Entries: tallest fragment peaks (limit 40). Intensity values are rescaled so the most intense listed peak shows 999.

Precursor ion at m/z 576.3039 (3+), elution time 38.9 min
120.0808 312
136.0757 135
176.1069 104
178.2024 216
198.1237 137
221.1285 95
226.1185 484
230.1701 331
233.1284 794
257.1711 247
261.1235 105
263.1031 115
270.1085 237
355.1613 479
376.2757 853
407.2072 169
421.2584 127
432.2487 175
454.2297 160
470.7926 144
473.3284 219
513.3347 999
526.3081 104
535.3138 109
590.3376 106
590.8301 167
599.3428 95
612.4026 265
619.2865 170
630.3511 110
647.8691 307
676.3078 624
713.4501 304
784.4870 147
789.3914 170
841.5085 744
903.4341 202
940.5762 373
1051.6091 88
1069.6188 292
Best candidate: GDPYPQEVGATVHK(tmt)
How sure: near certain, 99%
Not ruled out: -
Elemental formula: C74[13C]4H120N19[15N]O24
Intensity explained: 76%
Bond coverage: 11 of 13
From protein: Ferrochelatase, mitochondrial (Fech, P22315)
Organism: Mus musculus
Measured neutral mass: 1725.890 Da
Order taken from the database: G1-P3
Matched peaks: y(2) = 513.3347; y(1) = 376.2757; internal PY-CO = 233.1284; y(6) = 841.5085; internal PQ = 226.1185; internal PQE = 355.1613; y(7) = 940.5762; whole tag = 230.1701; y(10)^2 = 647.8691; y(4) = 713.4501; y(8) = 1069.6188; y(3) = 612.4026; y(2)^2 = 257.1711; b(3) = 270.1085; y(9)-NH3^2 = 590.8301; internal PQEV = 454.2297; y(5) = 784.4870; y(7)^2 = 470.7926; internal PQ-CO = 198.1237; immonium Y = 136.0757; y(6)^2 = 421.2584; y(8)^2 = 535.3138; y(9)-H2O^2 = 590.3376; internal PY = 261.1235; y(8)-H2O^2 = 526.3081; y(9)^2 = 599.3428; y(8)-H2O = 1051.6091

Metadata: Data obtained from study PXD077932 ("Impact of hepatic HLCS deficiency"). The sample was taken from Mus musculus. Experimental condition: run type: fraction series; material: liver; genotype: Hlcs floxed; time: 24 h fasted; tmt mix: eGFP-injected control and iCre-injected Hlcs liver knockout; fraction: 8. Protein cleavage by trypsin. Fragmentation by HCD; spectra measured on Orbitrap Fusion Lumos.